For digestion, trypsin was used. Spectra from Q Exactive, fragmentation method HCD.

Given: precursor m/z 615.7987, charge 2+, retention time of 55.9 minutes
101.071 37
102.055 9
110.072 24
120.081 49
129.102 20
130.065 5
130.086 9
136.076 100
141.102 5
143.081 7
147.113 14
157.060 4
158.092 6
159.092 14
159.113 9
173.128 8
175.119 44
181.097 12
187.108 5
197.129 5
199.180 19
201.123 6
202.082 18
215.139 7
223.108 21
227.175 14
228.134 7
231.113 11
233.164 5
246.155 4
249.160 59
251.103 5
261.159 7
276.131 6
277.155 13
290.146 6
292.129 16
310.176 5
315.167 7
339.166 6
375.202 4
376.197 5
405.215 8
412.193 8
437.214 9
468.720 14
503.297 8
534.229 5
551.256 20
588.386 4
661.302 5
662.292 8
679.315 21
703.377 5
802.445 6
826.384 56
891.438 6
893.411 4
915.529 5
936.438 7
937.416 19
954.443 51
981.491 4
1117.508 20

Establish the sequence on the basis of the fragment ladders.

Precursor at m/z 615.7987 and 2+, hence neutral mass 1229.583 Da.

y series from the C-terminal end, starting value H2O + H+ (19.018):
y1 175.119: +156.101 = R
y2 290.146: +115.027 = D
y3 437.214: +147.068 = F
y4 551.256: +114.042 = N
y5 679.315: +128.059 = Q
y6 826.384: +147.069 = F
y7 954.443: +128.059 = Q
y8 1117.508: +163.065 = Y
From the final y ion to the whole peptide (MH+): 113.08 = L/I

The b ions, taken from the N-terminus, build up from a proton (1.007):
b2 277.155: +276.148 = a gap that may be L/I + Y (this step gives no order)
b3 405.215: +128.060 = Q

Matched to IYQFQNFDR, 1229.583 Da calc. The steps do not tell L from I, so the letters chosen there are not shown by the ladders.

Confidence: 99%
Fragment ions: 101.071 = imm(Q); 120.081 = imm(F); 136.076 = imm(Y); 158.092 = y1-NH3; 175.119 = y1; 249.160 = a2; 276.131 = y4++; 277.155 = b2; 290.146 = y2; 292.129 = YQ internal; 405.215 = b3; 437.214 = y3; 468.720 = y7-H2O++; 534.229 = y4-NH3; 551.256 = y4; 661.302 = y5-H2O; 662.292 = y5-NH3; 679.315 = y5; 826.384 = y6; 936.438 = y7-H2O; 937.416 = y7-NH3; 954.443 = y7; 1117.508 = y8